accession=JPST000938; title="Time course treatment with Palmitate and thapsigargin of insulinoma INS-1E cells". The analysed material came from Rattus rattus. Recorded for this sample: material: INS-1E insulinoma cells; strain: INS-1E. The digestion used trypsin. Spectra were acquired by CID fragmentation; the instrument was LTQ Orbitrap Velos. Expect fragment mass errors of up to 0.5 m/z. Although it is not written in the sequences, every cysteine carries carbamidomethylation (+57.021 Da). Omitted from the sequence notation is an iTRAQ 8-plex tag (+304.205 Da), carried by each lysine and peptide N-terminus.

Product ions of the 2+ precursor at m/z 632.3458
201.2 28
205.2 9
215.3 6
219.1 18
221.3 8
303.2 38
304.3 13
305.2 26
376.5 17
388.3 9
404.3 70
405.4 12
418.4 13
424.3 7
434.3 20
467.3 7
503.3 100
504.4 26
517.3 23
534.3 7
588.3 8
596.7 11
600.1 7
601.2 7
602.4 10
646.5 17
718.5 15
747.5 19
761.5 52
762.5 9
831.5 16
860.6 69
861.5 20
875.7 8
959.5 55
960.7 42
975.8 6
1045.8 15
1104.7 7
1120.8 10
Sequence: VLEDAEQR
Confidence in the match: fairly confident
Elemental formula: C46[13C]7H90N15[15N]O19 | Error: -0.2 ppm | Intensity explained: 55% | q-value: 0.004 | From protein: Retinol binding protein 1, cellular (Rbp1, A6I2B2) | Protein positions: 71-78
Marked peaks: 303.2 = y(2) | 376.5 = a(1) | 404.3 = b(1) | 405.4 = b(1) 13C | 503.3 = y(4) | 504.4 = y(4) 13C | 517.3 = b(2) | 646.5 = b(3) | 747.5 = y(6) | 761.5 = b(4) | 762.5 = b(4) 13C | 860.6 = y(7) | 861.5 = y(7) 13C